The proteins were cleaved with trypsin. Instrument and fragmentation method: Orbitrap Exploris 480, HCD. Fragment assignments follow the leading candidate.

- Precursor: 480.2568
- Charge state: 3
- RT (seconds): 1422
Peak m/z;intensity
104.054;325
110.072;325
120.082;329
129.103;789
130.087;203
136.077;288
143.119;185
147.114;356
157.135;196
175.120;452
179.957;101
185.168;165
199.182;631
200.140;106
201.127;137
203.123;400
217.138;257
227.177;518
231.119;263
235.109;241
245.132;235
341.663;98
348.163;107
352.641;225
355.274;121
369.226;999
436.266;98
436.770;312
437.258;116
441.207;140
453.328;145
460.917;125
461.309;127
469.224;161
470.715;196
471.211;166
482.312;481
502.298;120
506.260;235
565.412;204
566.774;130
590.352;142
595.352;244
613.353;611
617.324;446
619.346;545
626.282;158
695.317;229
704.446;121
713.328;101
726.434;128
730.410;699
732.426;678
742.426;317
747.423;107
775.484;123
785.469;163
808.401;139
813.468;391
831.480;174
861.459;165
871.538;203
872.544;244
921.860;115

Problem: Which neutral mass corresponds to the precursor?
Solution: Evaluating 3 × (m/z − 1.00728) gives 1437.749 Da.

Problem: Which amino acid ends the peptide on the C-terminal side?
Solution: Arginine (R)

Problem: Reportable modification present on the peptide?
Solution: Negative.

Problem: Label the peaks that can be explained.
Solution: 104.054 -> immonium M, 175.120 -> y1, 369.226 -> y3, 441.207 -> b4, 482.312 -> y4, 613.353 -> y5, 626.282 -> b6, 695.317 -> b7-H2O, 713.328 -> b7, 726.434 -> y6, 808.401 -> b8-H2O, 813.468 -> y7

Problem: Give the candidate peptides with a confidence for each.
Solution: NPQTNASIMLPPR 0.99
Probably mixed in: KILPIPAIEVSKK/3 at m/z 479.32, with 147.114 -> y1, 355.274 -> b3, 461.309 -> y4, 565.412 -> b5, 590.352 -> y5